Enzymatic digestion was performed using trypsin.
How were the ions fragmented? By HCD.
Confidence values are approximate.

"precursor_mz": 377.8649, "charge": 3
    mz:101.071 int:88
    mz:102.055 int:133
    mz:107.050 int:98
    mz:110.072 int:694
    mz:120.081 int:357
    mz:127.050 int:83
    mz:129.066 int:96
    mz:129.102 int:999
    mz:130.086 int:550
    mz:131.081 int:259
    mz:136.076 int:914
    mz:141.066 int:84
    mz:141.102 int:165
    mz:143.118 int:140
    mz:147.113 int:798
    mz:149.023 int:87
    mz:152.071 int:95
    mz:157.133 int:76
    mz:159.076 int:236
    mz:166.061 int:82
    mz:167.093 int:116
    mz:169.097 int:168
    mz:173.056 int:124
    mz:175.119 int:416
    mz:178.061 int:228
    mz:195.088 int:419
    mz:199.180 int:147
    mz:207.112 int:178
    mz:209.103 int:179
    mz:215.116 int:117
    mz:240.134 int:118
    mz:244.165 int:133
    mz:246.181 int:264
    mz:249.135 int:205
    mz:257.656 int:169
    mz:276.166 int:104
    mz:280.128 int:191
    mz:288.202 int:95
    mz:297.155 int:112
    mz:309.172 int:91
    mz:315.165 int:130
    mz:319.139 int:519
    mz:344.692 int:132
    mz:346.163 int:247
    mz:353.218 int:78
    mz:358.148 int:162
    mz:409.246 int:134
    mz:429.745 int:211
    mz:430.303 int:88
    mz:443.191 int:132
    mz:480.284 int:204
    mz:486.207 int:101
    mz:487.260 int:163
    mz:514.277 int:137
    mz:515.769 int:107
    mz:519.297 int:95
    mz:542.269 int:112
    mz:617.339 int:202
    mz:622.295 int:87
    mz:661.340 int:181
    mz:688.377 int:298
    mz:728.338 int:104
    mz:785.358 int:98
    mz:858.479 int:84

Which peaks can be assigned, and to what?
147.113,y1 +K
246.181,y2 +V
409.246,y3 +Y
480.284,y4 +A
617.339,y5 +H
309.172,y5++
688.377,y6 +A
344.692,y6++
858.479,y8 +GL
429.745,y8++
487.260,y9++ +N[Deamidated]
515.769,y10++ +G
159.076,b2 +TG
129.102,y1-H2O
130.086,y1-NH3
141.066,b2-H2O
131.081,a2
173.056,internal GN[Deamidated]
209.103,internal AH
110.072,Imm-H
136.076,Imm-Y

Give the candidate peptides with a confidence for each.
TGN[Deamidated]GLAHAYVK
Probability correct: 0.99

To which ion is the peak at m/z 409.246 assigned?
The peak at m/z 409.246 is y3: the last 3 residues (YVK), charge 1+.